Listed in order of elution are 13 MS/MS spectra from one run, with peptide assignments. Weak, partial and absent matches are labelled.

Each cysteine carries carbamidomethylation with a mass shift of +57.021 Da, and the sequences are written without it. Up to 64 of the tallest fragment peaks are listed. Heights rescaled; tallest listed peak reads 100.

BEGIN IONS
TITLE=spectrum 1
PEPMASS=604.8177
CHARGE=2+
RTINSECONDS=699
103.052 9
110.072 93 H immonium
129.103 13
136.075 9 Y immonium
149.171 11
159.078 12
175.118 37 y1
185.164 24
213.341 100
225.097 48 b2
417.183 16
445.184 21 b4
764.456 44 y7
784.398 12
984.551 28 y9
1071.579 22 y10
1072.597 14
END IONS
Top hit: HSGYPGGLHKR
Estimated confidence: 90%
Calculated monoisotopic mass: 1207.6210 Da
Share of listed intensity explained: 59%
Taxon: Mycobacterium tuberculosis
Measured neutral mass: 1207.621 Da

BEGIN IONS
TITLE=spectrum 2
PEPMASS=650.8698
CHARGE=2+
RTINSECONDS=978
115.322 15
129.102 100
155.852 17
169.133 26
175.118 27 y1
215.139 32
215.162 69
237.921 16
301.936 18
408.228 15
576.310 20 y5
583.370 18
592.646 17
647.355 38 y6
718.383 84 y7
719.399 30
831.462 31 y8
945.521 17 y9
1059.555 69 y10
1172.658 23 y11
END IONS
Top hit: KLNNLAAQTATR
Estimated confidence: 99%
Calculated monoisotopic mass: 1299.7259 Da
Share of listed intensity explained: 45%
Taxon: Mycobacterium tuberculosis
Measured neutral mass: 1299.725 Da

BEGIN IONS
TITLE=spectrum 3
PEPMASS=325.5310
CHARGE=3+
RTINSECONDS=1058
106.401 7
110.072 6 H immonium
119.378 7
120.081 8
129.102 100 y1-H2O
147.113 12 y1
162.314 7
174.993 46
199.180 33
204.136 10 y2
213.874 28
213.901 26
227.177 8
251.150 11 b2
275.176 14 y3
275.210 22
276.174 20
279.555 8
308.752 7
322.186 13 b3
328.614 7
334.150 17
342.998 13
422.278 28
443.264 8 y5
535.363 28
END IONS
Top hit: LHAPLPAAGK
Estimated confidence: 90%
Calculated monoisotopic mass: 973.5709 Da
Share of listed intensity explained: 35%
Taxon: Mycobacterium tuberculosis
Measured neutral mass: 973.571 Da

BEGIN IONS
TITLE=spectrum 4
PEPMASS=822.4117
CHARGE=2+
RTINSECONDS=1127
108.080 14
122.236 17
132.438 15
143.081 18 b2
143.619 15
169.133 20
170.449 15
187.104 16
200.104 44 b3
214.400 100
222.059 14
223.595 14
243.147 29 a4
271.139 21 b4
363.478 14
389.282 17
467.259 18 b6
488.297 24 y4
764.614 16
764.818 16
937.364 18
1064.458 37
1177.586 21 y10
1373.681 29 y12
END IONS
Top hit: AAGAPVICETADQGRK
Estimated confidence: 90%
Calculated monoisotopic mass: 1642.8097 Da
Share of listed intensity explained: 36%
Taxon: Mycobacterium tuberculosis
Measured neutral mass: 1642.809 Da

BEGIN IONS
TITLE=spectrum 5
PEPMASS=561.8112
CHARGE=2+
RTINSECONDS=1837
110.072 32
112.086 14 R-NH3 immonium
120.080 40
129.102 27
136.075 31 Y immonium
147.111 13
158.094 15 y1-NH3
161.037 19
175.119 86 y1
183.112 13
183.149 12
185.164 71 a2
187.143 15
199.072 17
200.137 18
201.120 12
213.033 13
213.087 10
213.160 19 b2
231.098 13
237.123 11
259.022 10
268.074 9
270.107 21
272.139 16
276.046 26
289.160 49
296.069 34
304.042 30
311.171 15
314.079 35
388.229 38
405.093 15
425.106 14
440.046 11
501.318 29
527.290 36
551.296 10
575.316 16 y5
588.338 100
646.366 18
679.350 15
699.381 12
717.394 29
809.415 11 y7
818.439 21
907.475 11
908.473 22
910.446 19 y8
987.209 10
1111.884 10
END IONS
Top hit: LVTYAITGER
Estimated confidence: 90%
Calculated monoisotopic mass: 1121.6081 Da
Share of listed intensity explained: 24%
Taxon: Mycobacterium tuberculosis
Measured neutral mass: 1121.608 Da

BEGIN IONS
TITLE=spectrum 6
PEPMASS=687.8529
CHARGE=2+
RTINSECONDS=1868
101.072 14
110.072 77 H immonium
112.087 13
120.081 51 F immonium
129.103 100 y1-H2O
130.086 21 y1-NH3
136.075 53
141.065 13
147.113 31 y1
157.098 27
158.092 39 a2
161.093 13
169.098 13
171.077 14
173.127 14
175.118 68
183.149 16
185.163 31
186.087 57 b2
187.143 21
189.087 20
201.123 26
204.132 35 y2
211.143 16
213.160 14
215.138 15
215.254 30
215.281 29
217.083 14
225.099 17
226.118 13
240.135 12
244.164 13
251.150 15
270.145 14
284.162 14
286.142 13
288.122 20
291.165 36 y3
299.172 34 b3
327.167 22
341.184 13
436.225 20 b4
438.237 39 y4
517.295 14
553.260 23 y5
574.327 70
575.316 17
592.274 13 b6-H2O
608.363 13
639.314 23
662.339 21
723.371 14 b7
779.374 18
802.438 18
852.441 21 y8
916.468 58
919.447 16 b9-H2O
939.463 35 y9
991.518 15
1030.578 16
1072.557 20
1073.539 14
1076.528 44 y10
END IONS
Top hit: NAIHSSIVDFSGK
Estimated confidence: 99%
Calculated monoisotopic mass: 1373.6939 Da
Share of listed intensity explained: 42%
Taxon: Mycobacterium tuberculosis
Measured neutral mass: 1373.691 Da

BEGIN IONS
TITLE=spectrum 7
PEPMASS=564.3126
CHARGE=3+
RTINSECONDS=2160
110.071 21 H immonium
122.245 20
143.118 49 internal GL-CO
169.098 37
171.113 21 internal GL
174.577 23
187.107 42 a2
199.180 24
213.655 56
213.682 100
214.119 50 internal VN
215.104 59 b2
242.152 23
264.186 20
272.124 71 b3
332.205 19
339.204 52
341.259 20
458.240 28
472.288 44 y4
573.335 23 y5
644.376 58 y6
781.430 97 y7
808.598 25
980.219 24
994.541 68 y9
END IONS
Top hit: VDGLAAAVNVHATPTVR
Estimated confidence: 90%
Calculated monoisotopic mass: 1689.9162 Da
Share of listed intensity explained: 56%
Measured neutral mass: 1689.916 Da

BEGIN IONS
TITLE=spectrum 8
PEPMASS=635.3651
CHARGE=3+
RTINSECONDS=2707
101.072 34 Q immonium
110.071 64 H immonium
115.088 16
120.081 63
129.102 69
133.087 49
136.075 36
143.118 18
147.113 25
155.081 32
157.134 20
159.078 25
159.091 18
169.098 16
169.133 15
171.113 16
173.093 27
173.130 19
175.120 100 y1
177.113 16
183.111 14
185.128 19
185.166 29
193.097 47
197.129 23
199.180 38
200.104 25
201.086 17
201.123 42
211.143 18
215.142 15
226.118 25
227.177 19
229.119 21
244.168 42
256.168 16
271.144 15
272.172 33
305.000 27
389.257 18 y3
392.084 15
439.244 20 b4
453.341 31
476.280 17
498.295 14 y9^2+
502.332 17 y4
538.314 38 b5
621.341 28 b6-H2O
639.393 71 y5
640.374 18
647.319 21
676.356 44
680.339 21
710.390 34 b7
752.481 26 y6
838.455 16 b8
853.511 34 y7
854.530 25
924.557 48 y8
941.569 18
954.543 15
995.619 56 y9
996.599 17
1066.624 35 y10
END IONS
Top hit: RNPAVTAQAAATLHLLTR
Estimated confidence: 99%
Calculated monoisotopic mass: 1903.0752 Da
Share of listed intensity explained: 35%
Taxon: Mycobacterium tuberculosis
Measured neutral mass: 1903.073 Da

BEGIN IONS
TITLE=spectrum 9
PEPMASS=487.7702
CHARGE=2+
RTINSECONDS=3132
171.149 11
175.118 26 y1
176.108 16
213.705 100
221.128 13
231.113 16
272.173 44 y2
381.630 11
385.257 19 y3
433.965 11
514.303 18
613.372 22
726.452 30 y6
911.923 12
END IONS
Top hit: TM[+15.9949]VELLPR
Estimated confidence: 99%
Calculated monoisotopic mass: 973.5267 Da
Share of listed intensity explained: 34%
Taxon: Mycobacterium tuberculosis
Measured neutral mass: 973.526 Da

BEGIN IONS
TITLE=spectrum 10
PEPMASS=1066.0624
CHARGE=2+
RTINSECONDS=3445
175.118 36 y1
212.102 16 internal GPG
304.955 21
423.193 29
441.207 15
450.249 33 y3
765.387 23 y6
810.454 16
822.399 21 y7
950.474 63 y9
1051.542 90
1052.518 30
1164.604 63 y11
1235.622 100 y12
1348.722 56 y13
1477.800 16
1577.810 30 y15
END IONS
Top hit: LTGPGGATQLAITGAGSIDQFR
Estimated confidence: 90%
Calculated monoisotopic mass: 2130.1069 Da
Share of listed intensity explained: 67%
Measured neutral mass: 2130.110 Da

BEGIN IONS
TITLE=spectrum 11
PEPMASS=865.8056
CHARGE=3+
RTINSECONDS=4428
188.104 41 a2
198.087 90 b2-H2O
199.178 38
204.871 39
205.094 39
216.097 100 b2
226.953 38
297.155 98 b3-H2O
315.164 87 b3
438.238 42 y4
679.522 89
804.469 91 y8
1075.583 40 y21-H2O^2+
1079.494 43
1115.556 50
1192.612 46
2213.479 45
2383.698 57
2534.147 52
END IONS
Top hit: NTVLIFTSNLGTSDISKPVGLGFSK
Estimated confidence: 60%
Other contenders: something else (prob. 40%)
Measured neutral mass: 2594.395 Da

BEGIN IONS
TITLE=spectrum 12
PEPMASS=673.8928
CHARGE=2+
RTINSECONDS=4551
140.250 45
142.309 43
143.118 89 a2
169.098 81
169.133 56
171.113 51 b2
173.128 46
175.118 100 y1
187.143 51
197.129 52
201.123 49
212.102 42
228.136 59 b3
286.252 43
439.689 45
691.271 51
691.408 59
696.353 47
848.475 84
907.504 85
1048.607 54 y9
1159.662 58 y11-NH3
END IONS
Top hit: GIGASLYALLVNR
Estimated confidence: 90%
Calculated monoisotopic mass: 1345.7718 Da
Share of listed intensity explained: 32%
Taxon: Mycobacterium tuberculosis
Measured neutral mass: 1345.771 Da

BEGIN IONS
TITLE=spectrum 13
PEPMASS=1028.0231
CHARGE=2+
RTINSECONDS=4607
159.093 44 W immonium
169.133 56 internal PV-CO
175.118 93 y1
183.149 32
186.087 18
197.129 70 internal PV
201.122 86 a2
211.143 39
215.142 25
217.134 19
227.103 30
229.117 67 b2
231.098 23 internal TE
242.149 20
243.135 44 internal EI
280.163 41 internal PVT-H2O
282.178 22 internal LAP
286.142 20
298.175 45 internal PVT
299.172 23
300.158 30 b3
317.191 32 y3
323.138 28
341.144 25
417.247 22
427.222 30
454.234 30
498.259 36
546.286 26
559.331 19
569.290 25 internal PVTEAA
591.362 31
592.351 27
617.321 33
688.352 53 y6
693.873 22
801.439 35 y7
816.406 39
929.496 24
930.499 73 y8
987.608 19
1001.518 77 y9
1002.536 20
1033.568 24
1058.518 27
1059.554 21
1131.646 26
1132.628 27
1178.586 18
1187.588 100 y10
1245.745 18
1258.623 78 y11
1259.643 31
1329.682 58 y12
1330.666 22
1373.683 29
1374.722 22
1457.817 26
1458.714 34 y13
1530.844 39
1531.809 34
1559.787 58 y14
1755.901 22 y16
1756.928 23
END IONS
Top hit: DLAPVTEAAWAEIELEAAR
Estimated confidence: 99%
Calculated monoisotopic mass: 2054.0320 Da
Share of listed intensity explained: 55%
Taxon: Mycobacterium tuberculosis
Measured neutral mass: 2054.032 Da

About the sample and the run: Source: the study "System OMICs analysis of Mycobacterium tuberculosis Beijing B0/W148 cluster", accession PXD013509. The sample comes from Mycobacterium tuberculosis. The protease used was trypsin. The spectra were recorded on Q Exactive.